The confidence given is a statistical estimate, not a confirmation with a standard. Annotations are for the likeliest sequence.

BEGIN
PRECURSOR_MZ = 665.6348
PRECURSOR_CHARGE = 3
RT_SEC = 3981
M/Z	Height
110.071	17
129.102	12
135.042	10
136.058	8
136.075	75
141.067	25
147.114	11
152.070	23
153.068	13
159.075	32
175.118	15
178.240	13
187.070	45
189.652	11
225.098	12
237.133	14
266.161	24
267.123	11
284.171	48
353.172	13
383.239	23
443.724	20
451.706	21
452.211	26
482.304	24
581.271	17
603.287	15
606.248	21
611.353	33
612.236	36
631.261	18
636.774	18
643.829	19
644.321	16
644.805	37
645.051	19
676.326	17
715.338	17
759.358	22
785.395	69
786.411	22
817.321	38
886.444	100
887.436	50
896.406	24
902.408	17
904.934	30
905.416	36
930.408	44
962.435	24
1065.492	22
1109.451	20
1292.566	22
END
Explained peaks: no assignments
Possible sequences: unidentified

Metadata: The sample: organism: Saccharomyces cerevisiae. Protein digestion was performed with trypsin. Fragmentation by HCD.